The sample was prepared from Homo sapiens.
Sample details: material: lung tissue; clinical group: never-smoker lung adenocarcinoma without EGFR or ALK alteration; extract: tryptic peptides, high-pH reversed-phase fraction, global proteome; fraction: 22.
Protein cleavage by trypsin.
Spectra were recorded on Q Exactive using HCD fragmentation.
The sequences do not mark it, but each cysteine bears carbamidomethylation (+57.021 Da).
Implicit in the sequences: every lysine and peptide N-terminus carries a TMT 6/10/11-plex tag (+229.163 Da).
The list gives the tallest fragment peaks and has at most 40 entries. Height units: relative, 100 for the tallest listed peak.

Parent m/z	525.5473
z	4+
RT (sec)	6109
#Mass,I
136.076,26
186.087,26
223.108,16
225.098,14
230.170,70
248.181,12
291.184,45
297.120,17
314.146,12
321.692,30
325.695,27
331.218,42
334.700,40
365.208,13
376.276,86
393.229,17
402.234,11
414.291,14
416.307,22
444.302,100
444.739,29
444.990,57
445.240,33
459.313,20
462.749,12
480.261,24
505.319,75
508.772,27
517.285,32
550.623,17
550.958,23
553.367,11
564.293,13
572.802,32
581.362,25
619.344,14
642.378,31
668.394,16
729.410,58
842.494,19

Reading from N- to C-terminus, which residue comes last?
K (lysine).

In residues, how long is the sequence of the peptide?
Peptide length = 14 residues.

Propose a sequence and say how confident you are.
TIHSYQGQIISHEK
Probability: 99%
Lower-ranked matches: nothing close

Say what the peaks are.
376.276 = y1, 505.319 = y2, 642.378 = y3, 321.692 = y3++, 729.410 = y4, 365.208 = y4++, 842.494 = y5, 331.218 = b1, 444.302 = b2, 581.362 = b3, 291.184 = b3++, 668.394 = b4, 334.700 = b4++, 480.261 = b6++, 508.772 = b7++, 572.802 = b8++, 325.695 = b4-H2O++, 564.293 = b8-NH3++, 416.307 = a2, 553.367 = a3, 186.087 = int. QG, 225.098 = int. HS, 314.146 = int. QGQ, 136.076 = imm Y, 230.170 = whole tag

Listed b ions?
b1, b2, b3, b4, b6, b7 and b8.

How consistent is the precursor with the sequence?
The theoretical m/z is 525.5467, which gives an error of +1.1 ppm.